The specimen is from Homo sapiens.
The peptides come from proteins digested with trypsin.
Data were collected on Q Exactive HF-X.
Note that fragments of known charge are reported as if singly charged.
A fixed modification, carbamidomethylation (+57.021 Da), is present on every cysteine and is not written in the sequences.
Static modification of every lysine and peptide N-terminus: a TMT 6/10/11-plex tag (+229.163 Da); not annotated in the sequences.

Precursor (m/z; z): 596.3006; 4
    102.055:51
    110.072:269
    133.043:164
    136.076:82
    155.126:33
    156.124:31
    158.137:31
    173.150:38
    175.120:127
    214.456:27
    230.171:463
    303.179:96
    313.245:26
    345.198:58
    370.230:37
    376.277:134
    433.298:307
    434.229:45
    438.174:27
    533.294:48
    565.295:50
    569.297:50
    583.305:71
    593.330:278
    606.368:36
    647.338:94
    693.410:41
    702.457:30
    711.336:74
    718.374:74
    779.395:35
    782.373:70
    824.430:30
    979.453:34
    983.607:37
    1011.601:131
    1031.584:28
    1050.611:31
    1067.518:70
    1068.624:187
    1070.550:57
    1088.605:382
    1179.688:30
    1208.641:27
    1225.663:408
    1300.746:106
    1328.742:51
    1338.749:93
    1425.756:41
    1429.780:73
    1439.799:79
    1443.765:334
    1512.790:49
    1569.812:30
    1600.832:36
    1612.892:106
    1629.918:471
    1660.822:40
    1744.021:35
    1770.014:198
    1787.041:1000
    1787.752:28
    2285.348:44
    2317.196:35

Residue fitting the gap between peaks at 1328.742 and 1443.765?
Difference 115.023, in line with aspartate (D) (residue mass 115.027).

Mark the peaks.
376.277 [y1], 433.298 [y2], 593.330 [y3], 779.395 [y5], 345.198 [b1], 583.305 [b3], 1011.601 [b5], 1068.624 [b6], 1328.742 [b8], 1443.765 [b9], 1660.822 [b11], 565.295 [b3-H2O], 1050.611 [b6-H2O], 1425.756 [b9-H2O], 983.607 [a5], 1300.746 [a8], 102.055 [E immonium], 110.072 [H immonium], 133.043 [C(cam) immonium], 136.076 [Y immonium], 230.171 [tag ion]

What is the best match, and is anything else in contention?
{"DHTAKGPYDCGECGK": "secure"}

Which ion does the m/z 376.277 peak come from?
The m/z 376.277 peak is y1, meaning the last residue (K), charge 1+.

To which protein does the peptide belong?
Zinc finger protein 417 (ZNF417, Q8TAU3), residues 261 to 275; it is shared, with other genes numbering 1.

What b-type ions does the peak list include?
b1, b3, b5, b6, b8, b9 and b11.